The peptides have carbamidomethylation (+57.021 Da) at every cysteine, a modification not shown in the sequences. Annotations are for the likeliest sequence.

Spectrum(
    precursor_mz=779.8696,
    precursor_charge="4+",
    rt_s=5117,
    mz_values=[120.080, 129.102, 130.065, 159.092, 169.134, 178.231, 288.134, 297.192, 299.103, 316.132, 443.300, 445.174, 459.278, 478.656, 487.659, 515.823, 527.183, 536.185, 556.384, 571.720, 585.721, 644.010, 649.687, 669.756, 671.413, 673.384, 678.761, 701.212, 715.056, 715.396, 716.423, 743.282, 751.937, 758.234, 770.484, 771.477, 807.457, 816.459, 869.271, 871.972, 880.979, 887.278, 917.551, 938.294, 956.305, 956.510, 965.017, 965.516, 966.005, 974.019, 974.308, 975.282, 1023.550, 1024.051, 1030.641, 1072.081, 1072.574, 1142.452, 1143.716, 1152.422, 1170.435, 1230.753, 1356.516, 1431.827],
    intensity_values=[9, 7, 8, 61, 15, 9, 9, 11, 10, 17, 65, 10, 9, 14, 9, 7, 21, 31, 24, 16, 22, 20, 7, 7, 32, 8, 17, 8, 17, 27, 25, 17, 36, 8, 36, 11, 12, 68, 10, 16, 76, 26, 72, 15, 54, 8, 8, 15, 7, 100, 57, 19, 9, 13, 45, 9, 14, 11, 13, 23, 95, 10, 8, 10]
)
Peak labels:
443.300  y4
556.384  y5
671.413  y6
770.484  y7
917.551  y8
459.278  y8²⁺
1030.641  y9
515.823  y9²⁺
1143.716  y10
1230.753  y11
1431.827  y13
716.423  y13²⁺
751.937  y14²⁺
816.459  y15²⁺
880.979  y16²⁺
974.019  y17²⁺
649.687  y17³⁺
1023.550  y18²⁺
1072.081  y19²⁺
715.056  y19³⁺
701.212  b5
758.234  b6
887.278  b7
974.308  b8
487.659  b8²⁺
536.185  b9²⁺
1170.435  b10
585.721  b10²⁺
1356.516  b11
678.761  b11²⁺
743.282  b12²⁺
129.102  y1-H2O
807.457  y15-H2O²⁺
871.972  y16-H2O²⁺
965.017  y17-H2O²⁺
965.516  y17-NH3²⁺
869.271  b7-H2O
956.305  b8-H2O
478.656  b8-H2O²⁺
527.183  b9-H2O²⁺
1152.422  b10-H2O
669.756  b11-H2O²⁺
288.134  internal WE-CO
297.192  internal PAK
316.132  internal WE
445.174  internal WEE
120.080  immonium F
159.092  immonium W
715.396  y19³⁺ M+1
1024.051  y18²⁺ M+1
1072.574  y19²⁺ M+1
Best match: ENCHCGESPVWEEASNSLLFVDIPAKK - 99%
PTMs: only the fixed ones; Molecular formula: C135H206N36O45S2; Theoretical neutral mass: 3115.4379 Da; Error: +3.6 ppm; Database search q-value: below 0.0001; Stretches of unproven order: E1-C5, S15-N16, P24-K27

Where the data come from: Digest: trypsin. Measured on Orbitrap Fusion Lumos (HCD).